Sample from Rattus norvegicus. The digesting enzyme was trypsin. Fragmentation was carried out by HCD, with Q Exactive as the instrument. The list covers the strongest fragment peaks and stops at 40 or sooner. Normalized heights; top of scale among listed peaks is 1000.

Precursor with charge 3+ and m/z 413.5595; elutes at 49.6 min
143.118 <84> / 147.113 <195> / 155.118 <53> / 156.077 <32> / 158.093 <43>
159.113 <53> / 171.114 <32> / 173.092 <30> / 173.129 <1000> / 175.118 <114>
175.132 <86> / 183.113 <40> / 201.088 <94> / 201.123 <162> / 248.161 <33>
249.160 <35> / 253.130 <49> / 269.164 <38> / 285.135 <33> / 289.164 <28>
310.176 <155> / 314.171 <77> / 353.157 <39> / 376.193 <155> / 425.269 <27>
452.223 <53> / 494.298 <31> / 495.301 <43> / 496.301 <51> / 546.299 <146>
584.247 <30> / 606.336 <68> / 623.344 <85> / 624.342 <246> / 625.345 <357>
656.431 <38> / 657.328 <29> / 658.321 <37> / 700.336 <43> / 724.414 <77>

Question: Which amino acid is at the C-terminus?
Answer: The residue is arginine (R).

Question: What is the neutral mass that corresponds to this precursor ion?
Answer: Computed: 1237.657 Da. Method: (m/z − 1.00728) × 3.

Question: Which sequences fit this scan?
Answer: GGTHVLQGLSNR
ID confidence: near certain, 99%

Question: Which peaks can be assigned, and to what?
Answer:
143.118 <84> [unassigned] / 147.113 <195> [unassigned] / 155.118 <53> [unassigned] / 156.077 <32> [unassigned] / 158.093 <43> [y1-NH3]
159.113 <53> [unassigned] / 171.114 <32> [unassigned] / 173.092 <30> [unassigned] / 173.129 <1000> [unassigned] / 175.118 <114> [y1]
175.132 <86> [unassigned] / 183.113 <40> [unassigned] / 201.088 <94> [unassigned] / 201.123 <162> [unassigned] / 248.161 <33> [unassigned]
249.160 <35> [unassigned] / 253.130 <49> [unassigned] / 269.164 <38> [unassigned] / 285.135 <33> [unassigned] / 289.164 <28> [y2]
310.176 <155> [unassigned] / 314.171 <77> [unassigned] / 353.157 <39> [b4] / 376.193 <155> [y3] / 425.269 <27> [unassigned]
452.223 <53> [b5] / 494.298 <31> [unassigned] / 495.301 <43> [unassigned] / 496.301 <51> [unassigned] / 546.299 <146> [y5]
584.247 <30> [unassigned] / 606.336 <68> [unassigned] / 623.344 <85> [unassigned] / 624.342 <246> [unassigned] / 625.345 <357> [unassigned]
656.431 <38> [unassigned] / 657.328 <29> [y6-NH3] / 658.321 <37> [unassigned] / 700.336 <43> [unassigned] / 724.414 <77> [unassigned]

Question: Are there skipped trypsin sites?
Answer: None.

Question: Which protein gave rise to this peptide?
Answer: Ubiquitin thioesterase OTU1 (Yod1, Q32Q05), residues 50 to 61.

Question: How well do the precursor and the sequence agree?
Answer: With a calculated m/z of 413.5582, the error comes to +3.2 ppm.